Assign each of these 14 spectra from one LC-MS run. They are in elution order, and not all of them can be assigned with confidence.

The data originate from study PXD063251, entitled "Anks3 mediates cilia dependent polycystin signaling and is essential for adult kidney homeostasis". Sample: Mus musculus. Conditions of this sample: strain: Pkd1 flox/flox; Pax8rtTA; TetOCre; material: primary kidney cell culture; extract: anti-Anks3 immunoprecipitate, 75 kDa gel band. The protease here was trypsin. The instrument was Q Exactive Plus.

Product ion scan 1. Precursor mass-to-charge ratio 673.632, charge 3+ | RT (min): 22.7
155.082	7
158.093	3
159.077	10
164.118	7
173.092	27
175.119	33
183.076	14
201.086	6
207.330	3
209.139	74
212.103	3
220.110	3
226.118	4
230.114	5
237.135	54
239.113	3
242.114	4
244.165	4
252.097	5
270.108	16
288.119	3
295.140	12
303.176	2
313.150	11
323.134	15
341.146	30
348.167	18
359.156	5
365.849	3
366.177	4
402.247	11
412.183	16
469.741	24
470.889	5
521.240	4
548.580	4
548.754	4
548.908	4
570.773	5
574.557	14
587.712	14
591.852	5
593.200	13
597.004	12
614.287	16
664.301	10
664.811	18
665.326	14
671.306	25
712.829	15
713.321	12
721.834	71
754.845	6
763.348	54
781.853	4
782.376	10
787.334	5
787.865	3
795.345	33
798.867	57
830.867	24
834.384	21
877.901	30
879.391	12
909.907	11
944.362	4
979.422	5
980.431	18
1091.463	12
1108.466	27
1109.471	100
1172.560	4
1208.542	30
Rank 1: unassigned

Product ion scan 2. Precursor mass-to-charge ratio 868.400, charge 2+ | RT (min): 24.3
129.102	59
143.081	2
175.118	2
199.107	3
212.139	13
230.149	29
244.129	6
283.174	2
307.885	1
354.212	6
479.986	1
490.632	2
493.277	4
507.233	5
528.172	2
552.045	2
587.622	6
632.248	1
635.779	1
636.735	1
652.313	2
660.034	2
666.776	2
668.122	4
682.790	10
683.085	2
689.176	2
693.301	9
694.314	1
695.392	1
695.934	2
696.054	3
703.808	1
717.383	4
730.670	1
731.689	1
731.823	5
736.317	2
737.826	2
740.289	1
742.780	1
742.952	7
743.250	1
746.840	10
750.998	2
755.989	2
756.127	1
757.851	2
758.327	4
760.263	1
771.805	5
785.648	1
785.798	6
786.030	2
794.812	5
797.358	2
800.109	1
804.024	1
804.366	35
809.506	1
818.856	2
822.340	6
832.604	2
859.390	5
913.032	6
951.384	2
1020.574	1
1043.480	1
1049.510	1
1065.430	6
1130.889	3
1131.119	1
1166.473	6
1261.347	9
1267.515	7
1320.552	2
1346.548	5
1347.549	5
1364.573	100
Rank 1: AATKPTTNEEGESC[+71.0371]AR
Reliability: favoured
Peak annotations:
| m/z | ion |
|---|---|
| 175.118 | y1 |
| 507.233 | y4 |
| 693.301 | y6 |
| 822.340 | y7 |
| 951.384 | y8 |
| 1065.430 | y9 |
| 1166.473 | y10 |
| 1267.515 | y11 |
| 1364.573 | y12 |
| 682.790 | y12++ |
| 746.840 | y13++ |
| 797.358 | y14++ |
| 143.081 | b2 |
| 244.129 | b3 |
| 1346.548 | y12-H2O |
| 1347.549 | y12-NH3 |
| 737.826 | y13-H2O++ |
| 354.212 | b4-H2O |
| 859.390 | precursor-H2O++ |
| 199.107 | internal-PT |
| 212.139 | internal-TK-H2O |
| 230.149 | internal-TK |

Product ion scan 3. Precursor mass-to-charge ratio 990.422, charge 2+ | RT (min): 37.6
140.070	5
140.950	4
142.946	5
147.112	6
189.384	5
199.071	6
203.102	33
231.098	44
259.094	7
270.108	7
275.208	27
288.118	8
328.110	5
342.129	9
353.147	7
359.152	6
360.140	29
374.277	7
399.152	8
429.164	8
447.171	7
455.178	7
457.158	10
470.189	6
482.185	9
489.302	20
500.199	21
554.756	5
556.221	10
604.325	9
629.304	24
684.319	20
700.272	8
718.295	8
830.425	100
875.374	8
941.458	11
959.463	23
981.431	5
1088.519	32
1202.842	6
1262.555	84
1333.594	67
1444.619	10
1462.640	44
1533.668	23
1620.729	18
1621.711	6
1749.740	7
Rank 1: TEESAEAC[+71.0371]EEPEDDVKK
Reliability: probable
Bonds covered: 14 of 16
Peak annotations:
| m/z | ion |
|---|---|
| 147.112 | y1 |
| 275.208 | y2 |
| 374.277 | y3 |
| 489.302 | y4 |
| 604.325 | y5 |
| 830.425 | y7 |
| 959.463 | y8 |
| 1088.519 | y9 |
| 1262.555 | y10 |
| 1333.594 | y11 |
| 1462.640 | y12 |
| 1533.668 | y13 |
| 1620.729 | y14 |
| 1749.740 | y15 |
| 875.374 | y15++ |
| 231.098 | b2 |
| 360.140 | b3 |
| 447.171 | b4 |
| 718.295 | b7 |
| 941.458 | y8-H2O |
| 1444.619 | y12-H2O |
| 342.129 | b3-H2O |
| 429.164 | b4-H2O |
| 500.199 | b5-H2O |
| 700.272 | b7-H2O |
| 203.102 | a2 |
| 981.431 | precursor-H2O++ |
| 259.094 | internal-EE |
| 270.108 | internal-ESA-H2O |
| 288.118 | internal-ESA |
| 457.158 | internal-PEDD |
| 556.221 | internal-PEDDV |
| 684.319 | internal-PEDDVK |

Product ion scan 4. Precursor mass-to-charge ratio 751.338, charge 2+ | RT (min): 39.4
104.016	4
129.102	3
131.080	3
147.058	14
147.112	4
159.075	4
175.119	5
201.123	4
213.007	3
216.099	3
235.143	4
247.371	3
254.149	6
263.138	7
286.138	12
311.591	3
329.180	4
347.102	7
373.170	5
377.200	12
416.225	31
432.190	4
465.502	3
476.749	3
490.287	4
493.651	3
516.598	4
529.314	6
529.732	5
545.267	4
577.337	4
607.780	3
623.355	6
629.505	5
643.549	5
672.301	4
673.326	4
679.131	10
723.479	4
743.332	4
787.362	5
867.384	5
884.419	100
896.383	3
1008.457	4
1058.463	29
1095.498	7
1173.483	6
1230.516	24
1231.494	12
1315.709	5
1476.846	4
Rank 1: ASLGDC[+71.0371]PNQEGPSR
Reliability: probable
Bonds covered: 10 of 13
Peak annotations:
| m/z | ion |
|---|---|
| 175.119 | y1 |
| 416.225 | y4 |
| 545.267 | y5 |
| 673.326 | y6 |
| 787.362 | y7 |
| 884.419 | y8 |
| 1058.463 | y9 |
| 529.732 | y9++ |
| 1173.483 | y10 |
| 1230.516 | y11 |
| 672.301 | y12++ |
| 159.075 | b2 |
| 329.180 | b4 |
| 867.384 | y8-NH3 |
| 254.149 | b3-H2O |
| 131.080 | a2 |
| 201.123 | internal-SL |
| 286.138 | internal-LGD |
| 347.102 | internal-GDC[+71.0371] |
| 373.170 | internal-SLGD |

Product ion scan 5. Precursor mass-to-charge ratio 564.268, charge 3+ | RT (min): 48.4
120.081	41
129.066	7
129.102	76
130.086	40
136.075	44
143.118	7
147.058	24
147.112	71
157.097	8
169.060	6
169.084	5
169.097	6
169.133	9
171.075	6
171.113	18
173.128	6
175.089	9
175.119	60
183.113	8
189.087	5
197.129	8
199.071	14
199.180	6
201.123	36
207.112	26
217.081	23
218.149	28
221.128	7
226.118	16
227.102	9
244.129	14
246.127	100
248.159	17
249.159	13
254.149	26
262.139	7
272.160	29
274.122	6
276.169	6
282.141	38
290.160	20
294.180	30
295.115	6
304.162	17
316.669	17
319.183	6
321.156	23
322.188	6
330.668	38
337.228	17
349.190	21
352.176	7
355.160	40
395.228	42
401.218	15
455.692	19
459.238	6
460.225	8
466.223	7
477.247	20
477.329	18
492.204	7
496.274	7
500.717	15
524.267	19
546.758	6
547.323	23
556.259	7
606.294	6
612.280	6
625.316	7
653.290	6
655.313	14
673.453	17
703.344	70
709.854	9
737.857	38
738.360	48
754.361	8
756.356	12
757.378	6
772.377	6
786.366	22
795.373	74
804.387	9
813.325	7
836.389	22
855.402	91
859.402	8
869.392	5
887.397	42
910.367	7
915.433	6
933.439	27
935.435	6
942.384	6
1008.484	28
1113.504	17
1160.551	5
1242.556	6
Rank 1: TN[+0.9840]GTRPQMTPEQMAK
Reliability: probable
Bonds covered: 11 of 14
Peak annotations:
| m/z | ion |
|---|---|
| 147.112 | y1 |
| 218.149 | y2 |
| 349.190 | y3 |
| 477.247 | y4 |
| 606.294 | y5 |
| 703.344 | y6 |
| 352.176 | y6++ |
| 804.387 | y7 |
| 935.435 | y8 |
| 1160.551 | y10 |
| 737.857 | y13++ |
| 795.373 | y14++ |
| 217.081 | b2 |
| 756.356 | b7 |
| 887.397 | b8 |
| 129.102 | y1-H2O |
| 130.086 | y1-NH3 |
| 201.123 | y2-NH3 |
| 459.238 | y4-H2O |
| 460.225 | y4-NH3 |
| 786.366 | y14-H2O++ |
| 199.071 | b2-H2O |
| 738.360 | b7-H2O |
| 869.392 | b8-H2O |
| 189.087 | a2 |
| 859.402 | a8 |
| 355.160 | internal-PEQ |

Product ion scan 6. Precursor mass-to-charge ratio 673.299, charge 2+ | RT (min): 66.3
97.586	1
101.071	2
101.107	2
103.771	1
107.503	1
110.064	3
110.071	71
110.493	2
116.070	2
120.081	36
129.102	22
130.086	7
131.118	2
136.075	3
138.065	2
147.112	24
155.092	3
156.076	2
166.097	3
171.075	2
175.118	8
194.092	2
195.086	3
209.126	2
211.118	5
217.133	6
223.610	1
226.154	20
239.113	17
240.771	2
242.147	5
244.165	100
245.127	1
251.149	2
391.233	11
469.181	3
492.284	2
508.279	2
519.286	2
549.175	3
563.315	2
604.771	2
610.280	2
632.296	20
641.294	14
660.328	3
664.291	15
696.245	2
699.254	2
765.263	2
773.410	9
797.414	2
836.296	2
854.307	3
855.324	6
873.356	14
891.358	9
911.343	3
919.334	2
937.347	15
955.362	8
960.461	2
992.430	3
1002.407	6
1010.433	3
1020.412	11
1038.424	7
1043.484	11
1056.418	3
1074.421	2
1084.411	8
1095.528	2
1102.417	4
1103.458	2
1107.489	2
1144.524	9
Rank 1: HTM[+15.9949]M[+31.9898]FSATFPK
Reliability: probable
Bonds covered: 10 of 10
Peak annotations:
| m/z | ion |
|---|---|
| 147.112 | y1 |
| 244.165 | y2 |
| 391.233 | y3 |
| 492.284 | y4 |
| 563.315 | y5 |
| 797.414 | y7 |
| 960.461 | y8 |
| 1107.489 | y9 |
| 604.771 | y10++ |
| 239.113 | b2 |
| 549.175 | b4 |
| 696.245 | b5 |
| 854.307 | b7 |
| 955.362 | b8 |
| 1102.417 | b9 |
| 129.102 | y1-H2O |
| 130.086 | y1-NH3 |
| 226.154 | y2-H2O |
| 1043.484 | y9-CH4SO |
| 1144.524 | y10-CH4SO |
| 765.263 | b6-H2O |
| 836.296 | b7-H2O |
| 891.358 | b8-CH4SO |
| 937.347 | b8-H2O |
| 469.181 | b8-H2O++ |
| 1038.424 | b9-CH4SO |
| 1084.411 | b9-H2O |
| 211.118 | a2 |
| 641.294 | precursor-CH4SO++ |
| 664.291 | precursor-H2O++ |
| 217.133 | internal-FP-CO |
| 245.127 | internal-FP |
| 101.107 | imm(K) |
| 110.071 | imm(H) |
| 120.081 | imm(F) |

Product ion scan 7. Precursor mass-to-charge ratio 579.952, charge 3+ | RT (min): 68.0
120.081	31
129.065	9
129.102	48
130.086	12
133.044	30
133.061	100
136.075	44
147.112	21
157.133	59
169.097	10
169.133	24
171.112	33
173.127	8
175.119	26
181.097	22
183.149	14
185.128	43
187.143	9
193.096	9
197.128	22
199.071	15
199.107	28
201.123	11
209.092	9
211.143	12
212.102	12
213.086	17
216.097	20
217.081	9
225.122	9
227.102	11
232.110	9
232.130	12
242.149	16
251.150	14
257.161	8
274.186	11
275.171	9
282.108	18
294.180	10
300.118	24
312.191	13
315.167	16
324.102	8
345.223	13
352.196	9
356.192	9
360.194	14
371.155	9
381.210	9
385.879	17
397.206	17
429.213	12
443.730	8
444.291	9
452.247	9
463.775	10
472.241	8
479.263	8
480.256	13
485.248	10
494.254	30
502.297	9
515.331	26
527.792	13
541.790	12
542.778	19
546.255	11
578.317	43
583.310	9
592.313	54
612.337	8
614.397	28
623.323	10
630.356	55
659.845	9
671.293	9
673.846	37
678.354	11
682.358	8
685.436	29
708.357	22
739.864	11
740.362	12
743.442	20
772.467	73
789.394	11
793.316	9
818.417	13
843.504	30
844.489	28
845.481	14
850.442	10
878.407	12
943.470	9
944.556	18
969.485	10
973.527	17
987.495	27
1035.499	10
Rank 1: TPLSAAAHTHPVYC[+57.0215]VN
Reliability: secure
Bonds covered: 10 of 15
Peak annotations:
| m/z | ion |
|---|---|
| 133.061 | y1 |
| 232.130 | y2 |
| 199.107 | b2 |
| 312.191 | b3 |
| 612.337 | b7 |
| 850.442 | b9 |
| 987.495 | b10 |
| 494.254 | b10++ |
| 542.778 | b11++ |
| 592.313 | b12++ |
| 673.846 | b13++ |
| 181.097 | b2-H2O |
| 294.180 | b3-H2O |
| 381.210 | b4-H2O |
| 452.247 | b5-H2O |
| 969.485 | b10-H2O |
| 485.248 | b10-H2O++ |
| 583.310 | b12-H2O++ |
| 171.112 | a2 |
| 360.194 | internal-PVY |
| 133.044 | imm(C(cam)) |
| 136.075 | imm(Y) |

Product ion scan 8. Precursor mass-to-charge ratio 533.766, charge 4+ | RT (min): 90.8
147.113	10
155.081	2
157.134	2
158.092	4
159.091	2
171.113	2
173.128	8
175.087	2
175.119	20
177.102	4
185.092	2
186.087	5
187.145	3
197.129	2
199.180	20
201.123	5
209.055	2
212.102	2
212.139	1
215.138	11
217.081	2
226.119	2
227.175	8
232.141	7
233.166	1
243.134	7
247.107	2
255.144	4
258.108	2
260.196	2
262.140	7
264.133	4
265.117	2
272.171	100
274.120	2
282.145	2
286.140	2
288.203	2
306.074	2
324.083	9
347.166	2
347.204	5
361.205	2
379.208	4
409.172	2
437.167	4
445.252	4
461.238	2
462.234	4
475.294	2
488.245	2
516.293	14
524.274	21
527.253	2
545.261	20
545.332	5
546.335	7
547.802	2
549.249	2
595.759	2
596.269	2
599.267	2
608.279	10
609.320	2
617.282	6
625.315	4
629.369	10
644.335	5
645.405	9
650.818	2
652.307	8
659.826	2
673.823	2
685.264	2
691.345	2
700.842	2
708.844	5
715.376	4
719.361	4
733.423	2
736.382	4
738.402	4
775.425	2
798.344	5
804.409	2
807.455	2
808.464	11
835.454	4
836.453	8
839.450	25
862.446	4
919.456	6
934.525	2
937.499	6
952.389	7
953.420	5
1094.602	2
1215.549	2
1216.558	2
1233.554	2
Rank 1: IETDHW[+15.9949]PGPPSLAAVGTDPR
Reliability: favoured
Peak annotations:
| m/z | ion |
|---|---|
| 175.119 | y1 |
| 272.171 | y2 |
| 488.245 | y4 |
| 545.261 | y5 |
| 644.335 | y6 |
| 715.376 | y7 |
| 243.134 | b2 |
| 596.269 | b5 |
| 798.344 | b6 |
| 1233.554 | b11 |
| 617.282 | b11++ |
| 673.823 | b12++ |
| 158.092 | y1-NH3 |
| 255.144 | y2-NH3 |
| 527.253 | y5-H2O |
| 264.133 | y5-H2O++ |
| 1215.549 | b11-H2O |
| 608.279 | b11-H2O++ |
| 215.138 | a2 |
| 282.145 | internal-PPS |
| 159.091 | imm(W) |
| 1216.558 | b11-H2O iso1 |

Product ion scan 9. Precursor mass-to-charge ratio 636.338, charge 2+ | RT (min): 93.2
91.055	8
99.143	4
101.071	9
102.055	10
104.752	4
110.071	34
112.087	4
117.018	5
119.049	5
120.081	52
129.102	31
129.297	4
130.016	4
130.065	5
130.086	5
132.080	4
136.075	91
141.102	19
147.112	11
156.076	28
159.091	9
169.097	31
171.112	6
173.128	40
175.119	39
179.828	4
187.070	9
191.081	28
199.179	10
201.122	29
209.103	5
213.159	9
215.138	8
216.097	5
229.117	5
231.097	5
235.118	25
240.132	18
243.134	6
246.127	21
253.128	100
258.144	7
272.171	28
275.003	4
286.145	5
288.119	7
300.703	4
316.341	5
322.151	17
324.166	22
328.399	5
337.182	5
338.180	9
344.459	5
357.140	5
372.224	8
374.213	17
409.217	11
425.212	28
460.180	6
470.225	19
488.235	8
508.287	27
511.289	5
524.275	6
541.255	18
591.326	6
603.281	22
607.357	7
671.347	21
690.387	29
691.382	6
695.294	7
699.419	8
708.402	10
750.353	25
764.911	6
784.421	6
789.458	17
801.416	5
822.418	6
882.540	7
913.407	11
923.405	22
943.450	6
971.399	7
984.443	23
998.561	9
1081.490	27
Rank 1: ISGETIFVTAPH
Reliability: secure
Bonds covered: 8 of 11
Peak annotations:
| m/z | ion |
|---|---|
| 156.076 | y1 |
| 253.128 | y2 |
| 324.166 | y3 |
| 425.212 | y4 |
| 671.347 | y6 |
| 201.122 | b2 |
| 258.144 | b3 |
| 488.235 | b5 |
| 235.118 | y2-H2O |
| 240.132 | b3-H2O |
| 470.225 | b5-H2O |
| 173.128 | a2 |
| 288.119 | internal-GET |
| 102.055 | imm(E) |
| 110.071 | imm(H) |
| 120.081 | imm(F) |

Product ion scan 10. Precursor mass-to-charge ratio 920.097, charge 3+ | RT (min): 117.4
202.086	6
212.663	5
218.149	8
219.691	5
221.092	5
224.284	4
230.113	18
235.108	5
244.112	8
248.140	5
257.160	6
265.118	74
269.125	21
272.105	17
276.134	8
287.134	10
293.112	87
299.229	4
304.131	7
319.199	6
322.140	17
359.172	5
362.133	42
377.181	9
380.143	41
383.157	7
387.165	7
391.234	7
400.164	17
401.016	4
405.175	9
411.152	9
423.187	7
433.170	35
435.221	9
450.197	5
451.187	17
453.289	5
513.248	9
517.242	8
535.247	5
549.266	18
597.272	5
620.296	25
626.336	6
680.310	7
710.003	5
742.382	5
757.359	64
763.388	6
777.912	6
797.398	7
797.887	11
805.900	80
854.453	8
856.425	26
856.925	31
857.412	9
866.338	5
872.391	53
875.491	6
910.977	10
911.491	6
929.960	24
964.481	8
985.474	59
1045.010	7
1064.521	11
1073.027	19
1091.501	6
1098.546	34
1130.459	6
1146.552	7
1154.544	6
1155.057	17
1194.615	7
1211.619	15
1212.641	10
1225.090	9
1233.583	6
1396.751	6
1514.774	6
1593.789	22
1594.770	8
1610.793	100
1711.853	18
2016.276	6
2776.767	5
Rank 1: YESAYGTQFTPC[+71.0371]QLLLDHANNSSK
Reliability: favoured
Peak annotations:
| m/z | ion |
|---|---|
| 435.221 | y4 |
| 549.266 | y5 |
| 620.296 | y6 |
| 757.359 | y7 |
| 872.391 | y8 |
| 985.474 | y9 |
| 1098.546 | y10 |
| 1211.619 | y11 |
| 1610.793 | y14 |
| 805.900 | y14++ |
| 1711.853 | y15 |
| 856.425 | y15++ |
| 929.960 | y16++ |
| 1073.027 | y19++ |
| 1154.544 | y20++ |
| 1233.583 | y22++ |
| 293.112 | b2 |
| 380.143 | b3 |
| 451.187 | b4 |
| 1194.615 | y11-NH3 |
| 1593.789 | y14-NH3 |
| 797.398 | y14-NH3++ |
| 1064.521 | y19-NH3++ |
| 1225.090 | y22-NH3++ |
| 362.133 | b3-H2O |
| 433.170 | b4-H2O |
| 1130.459 | b10-H2O |
| 265.118 | a2 |
| 423.187 | a4 |
| 221.092 | internal-YG |
| 230.113 | internal-TQ |
| 235.108 | internal-AY |
| 244.112 | internal-PC[+71.0371]-CO |
| 248.140 | internal-QF-CO |
| 269.125 | internal-GTQ-H2O |
| 272.105 | internal-PC[+71.0371] |
| 276.134 | internal-QF |
| 287.134 | internal-GTQ |
| 304.131 | internal-SAY-H2O |
| 322.140 | internal-SAY |
| 359.172 | internal-TQF-H2O |
| 377.181 | internal-TQF |
| 387.165 | internal-ANNS |
| 400.164 | internal-PC[+71.0371]Q |
| 450.197 | internal-YGTQ |
| 513.248 | internal-PC[+71.0371]QL |
| 626.336 | internal-PC[+71.0371]QLL |
| 856.925 | y15++ iso1 |

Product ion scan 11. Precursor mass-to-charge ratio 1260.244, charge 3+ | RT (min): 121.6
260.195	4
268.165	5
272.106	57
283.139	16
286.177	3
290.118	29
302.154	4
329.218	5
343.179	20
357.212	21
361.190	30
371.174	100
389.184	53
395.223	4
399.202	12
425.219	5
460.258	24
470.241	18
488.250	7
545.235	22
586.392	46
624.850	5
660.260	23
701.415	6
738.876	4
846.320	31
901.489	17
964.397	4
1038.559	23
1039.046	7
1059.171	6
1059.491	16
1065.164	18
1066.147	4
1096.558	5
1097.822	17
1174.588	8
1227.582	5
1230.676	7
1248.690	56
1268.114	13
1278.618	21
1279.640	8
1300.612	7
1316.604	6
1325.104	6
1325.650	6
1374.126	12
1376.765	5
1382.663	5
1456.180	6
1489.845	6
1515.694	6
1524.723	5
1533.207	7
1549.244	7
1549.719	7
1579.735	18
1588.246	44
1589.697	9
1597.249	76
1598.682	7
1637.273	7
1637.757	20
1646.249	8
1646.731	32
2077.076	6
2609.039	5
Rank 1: MASVVPGQFDDADS[+79.9663]SDSENKELQPIHAEDGGVLLK
Reliability: uncertain
Competing matches: MASVVPGQFDDADSS[+79.9663]DSENKELQPIHAEDGGVLLK [uncertain]
Peak annotations (first sequence):
| m/z | ion |
|---|---|
| 260.195 | y2 |
| 586.392 | y6 |
| 701.415 | y7 |
| 901.489 | y9 |
| 1038.559 | y10 |
| 1248.690 | y12 |
| 624.850 | y12++ |
| 1376.765 | y13 |
| 1489.845 | y14 |
| 2077.076 | y19 |
| 1039.046 | y19++ |
| 1096.558 | y20++ |
| 1316.604 | y24++ |
| 1374.126 | y25++ |
| 1646.249 | y30++ |
| 290.118 | b3 |
| 389.184 | b4 |
| 488.250 | b5 |
| 1230.676 | y12-H2O |
| 1174.588 | y22-H3PO4++ |
| 1382.663 | y26-H3PO4++ |
| 1456.180 | y27-H3PO4++ |
| 1597.249 | y30-H3PO4++ |
| 1637.757 | y30-NH3++ |
| 272.106 | b3-H2O |
| 371.174 | b4-H2O |
| 470.241 | b5-H2O |
| 361.190 | a4 |
| 460.258 | a5 |
| 1227.582 | precursor-H3PO4+++ |
| 268.165 | internal-SVV-H2O |
| 283.139 | internal-PGQ |
| 286.177 | internal-SVV |
| 357.212 | internal-ASVV |
| 545.235 | internal-PGQFD |
| 660.260 | internal-PGQFDD |

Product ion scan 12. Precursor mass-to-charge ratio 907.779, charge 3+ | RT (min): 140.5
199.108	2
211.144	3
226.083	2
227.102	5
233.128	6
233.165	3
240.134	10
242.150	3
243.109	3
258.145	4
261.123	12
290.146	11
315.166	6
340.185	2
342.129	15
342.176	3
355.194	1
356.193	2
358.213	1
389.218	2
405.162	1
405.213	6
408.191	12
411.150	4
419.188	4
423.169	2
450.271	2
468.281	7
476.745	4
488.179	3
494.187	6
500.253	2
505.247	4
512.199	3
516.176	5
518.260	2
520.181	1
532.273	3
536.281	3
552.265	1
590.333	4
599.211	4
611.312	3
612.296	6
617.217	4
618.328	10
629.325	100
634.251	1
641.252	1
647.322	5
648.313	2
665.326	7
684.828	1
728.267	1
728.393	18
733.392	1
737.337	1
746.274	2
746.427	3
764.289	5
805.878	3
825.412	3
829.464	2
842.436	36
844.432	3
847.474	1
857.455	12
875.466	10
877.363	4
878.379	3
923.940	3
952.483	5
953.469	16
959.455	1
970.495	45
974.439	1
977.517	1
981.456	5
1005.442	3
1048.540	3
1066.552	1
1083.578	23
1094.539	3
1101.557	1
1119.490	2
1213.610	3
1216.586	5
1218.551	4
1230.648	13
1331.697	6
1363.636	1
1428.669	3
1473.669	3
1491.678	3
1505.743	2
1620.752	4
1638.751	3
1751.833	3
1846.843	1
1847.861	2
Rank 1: EKPYFPIPEDC[+71.0371]TFIQNVPLEDR
Reliability: probable
Bonds covered: 17 of 21
Peak annotations:
| m/z | ion |
|---|---|
| 290.146 | y2 |
| 419.188 | y3 |
| 532.273 | y4 |
| 629.325 | y5 |
| 315.166 | y5++ |
| 728.393 | y6 |
| 842.436 | y7 |
| 970.495 | y8 |
| 1083.578 | y9 |
| 1230.648 | y10 |
| 1331.697 | y11 |
| 1505.743 | y12 |
| 1620.752 | y13 |
| 923.940 | y15++ |
| 258.145 | b2 |
| 355.194 | b3 |
| 518.260 | b4 |
| 665.326 | b5 |
| 875.466 | b7 |
| 1101.557 | b9 |
| 1216.586 | b10 |
| 1491.678 | b12 |
| 1638.751 | b13 |
| 1751.833 | b14 |
| 611.312 | y5-H2O |
| 612.296 | y5-NH3 |
| 825.412 | y7-NH3 |
| 952.483 | y8-H2O |
| 953.469 | y8-NH3 |
| 476.745 | y8-H2O++ |
| 1066.552 | y9-NH3 |
| 1213.610 | y10-NH3 |
| 240.134 | b2-H2O |
| 500.253 | b4-H2O |
| 647.322 | b5-H2O |
| 857.455 | b7-H2O |
| 1473.669 | b12-H2O |
| 737.337 | b12-H2O++ |
| 847.474 | a7 |
| 199.108 | internal-PE-CO |
| 211.144 | internal-PI |
| 227.102 | internal-PE |
| 233.128 | internal-PY-CO |
| 242.150 | internal-IQ |
| 243.109 | internal-QN |
| 261.123 | internal-PY |
| 340.185 | internal-IPE |
| 342.129 | internal-PED |
| 342.176 | internal-QNV |
| 356.193 | internal-IQN |
| 358.213 | internal-FPI |
| 389.218 | internal-KPY |
| 405.162 | internal-C[+71.0371]TF-H2O |
| 408.191 | internal-PYF |
| 423.169 | internal-C[+71.0371]TF |
| 505.247 | internal-PYFP |
| 516.176 | internal-PEDC[+71.0371] |
| 552.265 | internal-PIPED |
| 618.328 | internal-PYFPI |
| 764.289 | internal-PEDC[+71.0371]TF |

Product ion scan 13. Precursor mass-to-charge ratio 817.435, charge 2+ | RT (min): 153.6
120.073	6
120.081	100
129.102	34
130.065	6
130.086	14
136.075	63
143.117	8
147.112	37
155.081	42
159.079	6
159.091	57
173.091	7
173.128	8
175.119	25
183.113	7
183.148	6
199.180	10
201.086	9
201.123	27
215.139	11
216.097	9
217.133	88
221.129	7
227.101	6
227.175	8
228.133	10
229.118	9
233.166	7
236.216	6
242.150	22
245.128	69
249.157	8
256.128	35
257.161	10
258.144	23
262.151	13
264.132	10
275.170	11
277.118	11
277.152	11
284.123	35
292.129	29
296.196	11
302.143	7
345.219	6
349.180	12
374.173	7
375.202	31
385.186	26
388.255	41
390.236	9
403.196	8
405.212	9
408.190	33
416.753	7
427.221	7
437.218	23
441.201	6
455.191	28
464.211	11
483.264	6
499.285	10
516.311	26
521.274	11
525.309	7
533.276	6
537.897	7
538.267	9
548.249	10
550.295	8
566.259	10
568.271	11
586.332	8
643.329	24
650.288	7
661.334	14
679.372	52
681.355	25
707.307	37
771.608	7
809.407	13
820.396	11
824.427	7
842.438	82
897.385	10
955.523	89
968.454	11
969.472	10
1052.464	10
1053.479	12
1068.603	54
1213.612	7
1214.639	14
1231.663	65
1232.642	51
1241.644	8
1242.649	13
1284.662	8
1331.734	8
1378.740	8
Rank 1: TGPFYLLYYQLQK
Reliability: secure
Bonds covered: 11 of 12
Peak annotations:
| m/z | ion |
|---|---|
| 147.112 | y1 |
| 275.170 | y2 |
| 388.255 | y3 |
| 516.311 | y4 |
| 679.372 | y5 |
| 842.438 | y6 |
| 955.523 | y7 |
| 1068.603 | y8 |
| 1231.663 | y9 |
| 1378.740 | y10 |
| 159.079 | b2 |
| 256.128 | b3 |
| 403.196 | b4 |
| 566.259 | b5 |
| 129.102 | y1-H2O |
| 130.086 | y1-NH3 |
| 257.161 | y2-H2O |
| 258.144 | y2-NH3 |
| 499.285 | y4-NH3 |
| 1214.639 | y9-NH3 |
| 681.355 | y10-NH3++ |
| 385.186 | b4-H2O |
| 548.249 | b5-H2O |
| 661.334 | b6-H2O |
| 228.133 | a3 |
| 375.202 | a4 |
| 538.267 | a5 |
| 155.081 | internal-GP |
| 199.180 | internal-LL-CO |
| 217.133 | internal-PF-CO |
| 227.175 | internal-LL |
| 242.150 | internal-QL |
| 245.128 | internal-PF |
| 249.157 | internal-YL-CO |
| 264.132 | internal-YQ-CO |
| 277.152 | internal-YL |
| 292.129 | internal-YQ |
| 390.236 | internal-YLL |
| 405.212 | internal-YQL |
| 408.190 | internal-PFY |
| 455.191 | internal-YYQ |
| 521.274 | internal-PFYL |
| 568.271 | internal-LYYQ |
| 120.081 | imm(F) |
| 136.075 | imm(Y) |

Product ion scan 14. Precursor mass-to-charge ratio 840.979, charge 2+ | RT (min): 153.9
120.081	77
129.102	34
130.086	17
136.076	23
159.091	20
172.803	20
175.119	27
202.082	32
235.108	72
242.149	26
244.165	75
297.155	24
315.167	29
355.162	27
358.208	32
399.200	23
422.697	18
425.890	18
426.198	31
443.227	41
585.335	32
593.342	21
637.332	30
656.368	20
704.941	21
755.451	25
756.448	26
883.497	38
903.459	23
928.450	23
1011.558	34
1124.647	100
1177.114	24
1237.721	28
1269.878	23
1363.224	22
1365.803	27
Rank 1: NSLGAILQQVANLNPK picked at isotope +1
Reliability: secure
Bonds covered: 11 of 15
Peak annotations:
| m/z | ion |
|---|---|
| 244.165 | y2 |
| 358.208 | y3 |
| 585.335 | y5 |
| 656.368 | y6 |
| 755.451 | y7 |
| 883.497 | y8 |
| 1011.558 | y9 |
| 1124.647 | y10 |
| 1237.721 | y11 |
| 1365.803 | y13 |
| 202.082 | b2 |
| 315.167 | b3 |
| 443.227 | b5 |
| 129.102 | y1-H2O |
| 130.086 | y1-NH3 |
| 297.155 | b3-H2O |
| 355.162 | b4-NH3 |
| 426.198 | b5-NH3 |
| 242.149 | internal-LQ |
| 756.448 | y7 iso1 |